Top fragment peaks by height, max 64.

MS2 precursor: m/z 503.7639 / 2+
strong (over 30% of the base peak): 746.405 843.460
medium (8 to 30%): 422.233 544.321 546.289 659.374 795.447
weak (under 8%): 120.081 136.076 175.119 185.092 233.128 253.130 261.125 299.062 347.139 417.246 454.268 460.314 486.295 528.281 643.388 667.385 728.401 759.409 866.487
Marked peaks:
746.405	y6
843.460	y7
659.374	y5
546.289	y4
422.233	y7^2+
728.401	y6-H2O
136.076	Y immonium
417.246	y3
175.119	y1
233.128	a2
528.281	y4-H2O
261.125	b2
185.092	internal PS
Leading candidate: YPSLELER
Estimated probability: 0.99
Not ruled out: -
Molecular formula: C45H71N11O15; Theoretical neutral mass: 1005.5131 Da; Matched intensity: 79%; Species: Homo sapiens; Neutral mass: 1005.513 Da; Order taken from the database: L6-E7

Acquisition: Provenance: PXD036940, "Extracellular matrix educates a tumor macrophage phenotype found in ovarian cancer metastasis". The sample was sourced from Homo sapiens. Recorded for this sample: clinical group: ovarian cancer metastasis; extract: ECM enrichment, urea solubilization, trypsin digest. Protease: trypsin. The instrument was Q Exactive.